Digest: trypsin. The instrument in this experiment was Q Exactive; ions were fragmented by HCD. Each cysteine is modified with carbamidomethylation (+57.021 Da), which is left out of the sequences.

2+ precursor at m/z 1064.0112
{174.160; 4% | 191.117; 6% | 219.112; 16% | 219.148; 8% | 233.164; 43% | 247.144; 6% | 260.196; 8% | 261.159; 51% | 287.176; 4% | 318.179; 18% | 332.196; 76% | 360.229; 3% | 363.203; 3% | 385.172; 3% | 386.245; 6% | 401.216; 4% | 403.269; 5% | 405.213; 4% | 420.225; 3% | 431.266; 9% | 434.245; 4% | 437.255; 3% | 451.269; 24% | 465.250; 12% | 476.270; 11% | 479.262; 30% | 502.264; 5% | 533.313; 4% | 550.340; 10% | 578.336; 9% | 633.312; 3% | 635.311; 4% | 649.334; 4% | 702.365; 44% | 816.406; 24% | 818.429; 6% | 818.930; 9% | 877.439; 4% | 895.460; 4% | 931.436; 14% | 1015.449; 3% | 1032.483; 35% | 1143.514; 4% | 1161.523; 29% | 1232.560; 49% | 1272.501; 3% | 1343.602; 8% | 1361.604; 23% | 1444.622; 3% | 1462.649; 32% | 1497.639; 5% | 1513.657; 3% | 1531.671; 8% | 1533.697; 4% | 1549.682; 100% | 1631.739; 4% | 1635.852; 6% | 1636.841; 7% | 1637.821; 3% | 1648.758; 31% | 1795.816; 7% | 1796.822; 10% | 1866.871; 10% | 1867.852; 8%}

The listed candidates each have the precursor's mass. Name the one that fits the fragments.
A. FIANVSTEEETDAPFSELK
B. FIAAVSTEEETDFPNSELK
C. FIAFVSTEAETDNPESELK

Candidate C. Match counts for b and y ions: 7 for A, 7 for B and 19 for C.

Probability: 99%
What each peak is: {"1549.682": "y14", "332.196": "b3", "261.159": "b2", "1232.560": "y11", "702.365": "y6", "233.164": "a2", "1032.483": "y9", "1462.649": "y13", "1648.758": "y15", "479.262": "b4", "1161.523": "y10", "451.269": "a4", "816.406": "y7", "1361.604": "y12", "318.179": "AFV internal", "219.112": "AF internal", "931.436": "y8", "476.270": "y4", "1796.822": "y16 isotope", "550.340": "a5", "1866.871": "y17", "578.336": "b5", "431.266": "IAFV internal", "1531.671": "y14-18", "260.196": "y2", "219.148": "FV-28 internal", "1343.602": "y12-18", "1795.816": "y16", "191.117": "AF-28 internal", "247.144": "FV internal", "895.460": "b8", "1631.739": "y15-17", "877.439": "b8-18", "1143.514": "y10-18", "405.213": "AFVS internal", "1015.449": "y9-17"}